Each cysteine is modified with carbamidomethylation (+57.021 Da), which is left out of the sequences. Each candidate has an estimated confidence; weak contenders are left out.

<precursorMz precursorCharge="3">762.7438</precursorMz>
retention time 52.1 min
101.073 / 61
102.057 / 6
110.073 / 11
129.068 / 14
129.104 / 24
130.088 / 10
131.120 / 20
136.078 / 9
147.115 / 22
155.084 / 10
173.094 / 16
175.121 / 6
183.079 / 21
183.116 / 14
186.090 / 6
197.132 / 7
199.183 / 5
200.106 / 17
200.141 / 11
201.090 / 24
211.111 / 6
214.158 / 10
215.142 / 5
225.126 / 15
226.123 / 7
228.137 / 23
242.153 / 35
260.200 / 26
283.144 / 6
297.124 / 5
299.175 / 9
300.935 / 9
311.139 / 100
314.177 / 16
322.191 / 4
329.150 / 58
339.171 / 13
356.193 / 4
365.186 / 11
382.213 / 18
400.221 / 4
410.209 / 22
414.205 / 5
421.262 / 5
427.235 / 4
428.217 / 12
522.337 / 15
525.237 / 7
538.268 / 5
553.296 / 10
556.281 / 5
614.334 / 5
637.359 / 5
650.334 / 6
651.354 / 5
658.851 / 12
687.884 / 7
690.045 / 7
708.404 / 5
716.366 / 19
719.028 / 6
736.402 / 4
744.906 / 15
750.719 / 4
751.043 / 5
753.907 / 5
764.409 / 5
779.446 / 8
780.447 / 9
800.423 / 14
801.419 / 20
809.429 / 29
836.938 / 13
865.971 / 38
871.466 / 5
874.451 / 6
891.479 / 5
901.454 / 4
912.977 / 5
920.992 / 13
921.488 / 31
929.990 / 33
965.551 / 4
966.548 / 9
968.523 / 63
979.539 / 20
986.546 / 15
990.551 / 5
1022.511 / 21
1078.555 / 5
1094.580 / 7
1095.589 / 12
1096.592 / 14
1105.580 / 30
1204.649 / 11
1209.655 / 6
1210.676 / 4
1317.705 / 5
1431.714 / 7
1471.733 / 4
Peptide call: EAQVQIENGLVHPAYDYVLK [firm, 99%]
Formula: C104H160N26O32 | Precursor error: +17.6 ppm | Bond coverage: 16 of 19 | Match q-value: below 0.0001 | Protein's organism: Carnobacterium divergens
Assignments: {"147.115": "y1", "260.200": "y2", "522.337": "y4", "637.359": "y5", "800.423": "y6", "871.466": "y7", "968.523": "y8", "1105.580": "y9", "553.296": "y9 2+", "1204.649": "y10", "687.884": "y12 2+", "744.906": "y13 2+", "809.429": "y14 2+", "865.971": "y15 2+", "929.990": "y16 2+", "979.539": "y17 2+", "201.090": "b2", "329.150": "b3", "428.217": "b4", "556.281": "b5", "129.104": "y1-H2O", "130.088": "y1-NH3", "427.235": "y7-H2O 2+", "736.402": "y13-NH3 2+", "920.992": "y16-H2O 2+", "921.488": "y16-NH3 2+", "183.079": "b2-H2O", "311.139": "b3-H2O", "410.209": "b4-H2O", "538.268": "b5-H2O", "651.354": "b6-H2O", "102.057": "a1", "173.094": "a2", "400.221": "a4", "200.106": "AQ internal", "200.141": "QV-CO internal", "214.158": "QI-CO internal", "228.137": "QV internal", "242.153": "QI internal", "299.175": "AQV internal", "414.205": "IENG internal", "101.073": "imm Q", "110.073": "imm H", "136.078": "imm Y"}

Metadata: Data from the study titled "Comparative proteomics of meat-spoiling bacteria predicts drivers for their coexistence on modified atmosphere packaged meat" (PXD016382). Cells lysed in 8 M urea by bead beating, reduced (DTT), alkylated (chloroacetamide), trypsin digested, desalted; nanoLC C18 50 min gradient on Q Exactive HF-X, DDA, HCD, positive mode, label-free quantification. The sample: material: bacterial cells; medium: meat simulation medium; time: exponential growth phase. Enzyme used for proteolysis: trypsin. Instrument and fragmentation method: Q Exactive HF-X, HCD.